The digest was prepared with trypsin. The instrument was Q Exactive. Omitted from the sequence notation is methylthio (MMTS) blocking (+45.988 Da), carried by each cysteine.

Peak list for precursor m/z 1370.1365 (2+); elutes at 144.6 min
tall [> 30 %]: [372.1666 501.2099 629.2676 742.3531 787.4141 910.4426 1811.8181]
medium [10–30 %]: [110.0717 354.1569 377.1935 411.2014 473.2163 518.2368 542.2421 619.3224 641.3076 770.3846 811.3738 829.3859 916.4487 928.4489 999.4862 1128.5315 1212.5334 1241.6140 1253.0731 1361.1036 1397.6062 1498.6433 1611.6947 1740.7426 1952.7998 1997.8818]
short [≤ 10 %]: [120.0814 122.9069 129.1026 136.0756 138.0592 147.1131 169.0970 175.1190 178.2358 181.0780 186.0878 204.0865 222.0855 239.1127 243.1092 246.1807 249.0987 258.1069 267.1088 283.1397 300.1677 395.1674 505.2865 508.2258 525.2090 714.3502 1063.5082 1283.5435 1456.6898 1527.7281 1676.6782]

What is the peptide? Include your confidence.
AYHEQLSVAEITNACFEPANQMVK
Certainty: 0.99

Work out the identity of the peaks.
787.4141: y7
742.3531: b6
629.2676: b5
372.1666: b3
910.4426: b8-H2O
501.2099: b4
1811.8181: y16
1128.5315: b10
110.0717: imm H
1498.6433: y13
999.4862: b9
829.3859: b7
1997.8818: y18
1241.6140: b11
928.4489: b8
811.3738: b7-H2O
1212.5334: y10
1253.0731: y22^2
619.3224: y5
1361.1036: precursor-H2O^2
770.3846: y7-NH3
411.2014: int PANQ
916.4487: y8
542.2421: int PANQM
1740.7426: y15
354.1569: b3-H2O
1397.6062: y12
473.2163: a4
641.3076: int PANQMV
1063.5082: y9
1527.7281: b14
267.1088: int HE
1283.5435: y11
395.1674: int HEQ
129.1026: y1-H2O
1456.6898: b13
283.1397: int PAN
505.2865: y4
147.1131: y1
246.1807: y2
249.0987: int HE-H2O
169.0970: int PA
120.0814: imm F
239.1127: int HE-CO
136.0756: imm Y
186.0878: int NA
243.1092: int NQ
258.1069: int EQ

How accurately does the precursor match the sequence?
Theoretical m/z 1370.1324; mass error +3.0 ppm.

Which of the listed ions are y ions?
y1, y2, y4, y5, y7, y8, y9, y10, y11, y12, y13, y15, y16, y18 and y22.

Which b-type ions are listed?
b3, b4, b5, b6, b7, b8, b9, b10, b11, b13 and b14.